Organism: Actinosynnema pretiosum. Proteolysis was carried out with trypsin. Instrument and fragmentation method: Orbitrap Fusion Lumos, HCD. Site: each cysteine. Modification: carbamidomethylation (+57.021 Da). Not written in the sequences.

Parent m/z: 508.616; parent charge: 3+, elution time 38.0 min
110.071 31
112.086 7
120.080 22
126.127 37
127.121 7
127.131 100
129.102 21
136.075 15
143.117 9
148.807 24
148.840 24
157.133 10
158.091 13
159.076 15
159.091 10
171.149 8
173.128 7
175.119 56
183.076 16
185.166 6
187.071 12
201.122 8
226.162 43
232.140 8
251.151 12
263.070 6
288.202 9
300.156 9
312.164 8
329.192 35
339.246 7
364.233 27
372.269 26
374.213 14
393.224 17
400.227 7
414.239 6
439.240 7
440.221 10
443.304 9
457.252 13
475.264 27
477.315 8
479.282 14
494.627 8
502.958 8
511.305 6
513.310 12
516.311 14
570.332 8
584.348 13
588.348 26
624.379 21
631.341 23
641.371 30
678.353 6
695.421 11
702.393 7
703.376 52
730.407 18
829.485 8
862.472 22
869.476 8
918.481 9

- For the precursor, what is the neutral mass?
  Subtract 1.00728 from the m/z and multiply the result by 3: 1522.826 Da.

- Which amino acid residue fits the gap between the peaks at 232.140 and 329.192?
  Subtraction gives 97.052, which matches the residue mass of proline (P) (97.053).

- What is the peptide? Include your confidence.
  LLHLFGEGSIQPGR
Assignment confidence: very high

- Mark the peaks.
  110.071: Imm-H, 112.086: Imm-R-NH3, 120.080: Imm-F, 158.091: y1-NH3, 175.119: y1, 232.140: y2, 312.164: y3-NH3, 329.192: y3, 364.233: b3, 439.240: y4-H2O, 440.221: y4-NH3, 457.252: y4, 477.315: b4, 570.332: y5, 624.379: b5

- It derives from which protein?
  Phenylalanine--tRNA ligase beta subunit (pheT, A0AA45L4P0), residues 383 to 396.